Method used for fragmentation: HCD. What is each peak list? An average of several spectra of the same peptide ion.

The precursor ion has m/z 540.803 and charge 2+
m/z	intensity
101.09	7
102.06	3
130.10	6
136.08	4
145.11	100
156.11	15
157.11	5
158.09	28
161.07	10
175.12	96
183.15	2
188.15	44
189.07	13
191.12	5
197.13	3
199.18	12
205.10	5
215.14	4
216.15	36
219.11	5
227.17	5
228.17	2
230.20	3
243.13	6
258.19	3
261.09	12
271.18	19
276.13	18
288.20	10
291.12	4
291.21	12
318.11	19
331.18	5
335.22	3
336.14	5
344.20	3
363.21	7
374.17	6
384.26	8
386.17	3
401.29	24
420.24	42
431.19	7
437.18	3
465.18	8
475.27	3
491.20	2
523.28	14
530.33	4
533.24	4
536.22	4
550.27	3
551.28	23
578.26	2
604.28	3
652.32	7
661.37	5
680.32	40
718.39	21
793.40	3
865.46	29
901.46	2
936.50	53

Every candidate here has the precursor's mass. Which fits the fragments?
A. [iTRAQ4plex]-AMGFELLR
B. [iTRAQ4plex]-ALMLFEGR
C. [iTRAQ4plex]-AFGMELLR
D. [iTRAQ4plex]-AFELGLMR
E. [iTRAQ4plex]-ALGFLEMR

C
b and y ions matched in the spectrum: 9 for A, 3 for B, 13 for C, 5 for D and 3 for E.

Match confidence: firm
Peak identities:
145.11,intact tag
175.12,y1
188.15,a1
420.24,b3
680.32,b5
216.15,b1
865.46,y7
158.09,y1-NH3
401.29,y3
551.28,b4
718.39,y6
318.11,internal GME
271.18,y2-NH3
523.28,a4
189.07,internal GM
261.09,internal ME
199.18,internal LL-CO
288.20,y2
161.07,internal GM-CO
384.26,y3-NH3
465.18,internal FGME
363.21,b2
652.32,a5
431.19,internal GMEL
243.13,internal EL
374.17,internal MEL
227.17,internal LL
336.14,internal FGM
157.11,y1-H2O
661.37,y5
205.10,internal FG
530.33,y4
215.14,internal EL-CO
335.22,a2
793.40,b6
102.06,E immonium